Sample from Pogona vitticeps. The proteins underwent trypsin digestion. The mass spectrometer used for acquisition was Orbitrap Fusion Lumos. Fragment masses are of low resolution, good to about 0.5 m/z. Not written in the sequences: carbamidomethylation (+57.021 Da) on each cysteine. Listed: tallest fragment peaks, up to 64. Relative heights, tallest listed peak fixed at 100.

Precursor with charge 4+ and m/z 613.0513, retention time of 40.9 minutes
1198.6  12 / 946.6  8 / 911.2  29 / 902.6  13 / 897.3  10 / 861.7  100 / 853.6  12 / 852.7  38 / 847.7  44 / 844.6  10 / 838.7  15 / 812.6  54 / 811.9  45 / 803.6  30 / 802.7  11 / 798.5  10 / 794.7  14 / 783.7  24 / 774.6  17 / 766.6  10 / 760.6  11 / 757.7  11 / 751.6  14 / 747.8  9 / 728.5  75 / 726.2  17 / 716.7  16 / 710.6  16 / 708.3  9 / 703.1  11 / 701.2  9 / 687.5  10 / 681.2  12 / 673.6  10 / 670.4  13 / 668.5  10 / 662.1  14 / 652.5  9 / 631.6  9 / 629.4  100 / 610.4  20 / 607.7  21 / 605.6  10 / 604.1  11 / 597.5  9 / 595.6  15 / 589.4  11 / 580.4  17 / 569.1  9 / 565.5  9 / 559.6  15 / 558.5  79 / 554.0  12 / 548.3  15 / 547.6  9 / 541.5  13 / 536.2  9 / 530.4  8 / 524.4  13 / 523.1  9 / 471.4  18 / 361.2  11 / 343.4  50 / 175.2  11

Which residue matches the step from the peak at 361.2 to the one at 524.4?
It works out to 163.2, which fits tyrosine (Y) (residue mass 163.1).

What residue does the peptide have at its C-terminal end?
R, that is, arginine.

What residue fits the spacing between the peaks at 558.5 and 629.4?
That is a gap of 70.9, so it matches alanine (A) (residue mass 71.0).

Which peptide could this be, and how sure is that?
SSDAYKKAWGNNQDGVVASQPAR (near certain)

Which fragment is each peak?
mz,ion
175.2,y1 or b2
343.4,y3
361.2,b4
471.4,y4
524.4,b5
558.5,y5
559.6,y5 isotope
629.4,y6
652.5,b6
662.1,b12++
726.2,b13++
728.5,y7
774.6,b14-H2O++
783.7,b14++
811.9,b15++
852.7,b16-H2O++
861.7,b16++
911.2,b17++
946.6,b18++

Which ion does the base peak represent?
The peak at m/z 861.7 belongs to b16++, i.e. the first 16 residues (SSDAYKKAWGNNQDGV), charge 2+.

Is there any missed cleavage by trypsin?
Yes, 2; the enzyme did not cut after K6 and K7.

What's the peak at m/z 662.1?
The m/z 662.1 peak is b12++, meaning the first 12 residues (SSDAYKKAWGNN), charge 2+.

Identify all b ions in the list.
b4, b5, b6, b12, b13, b14, b15, b16, b17 and b18.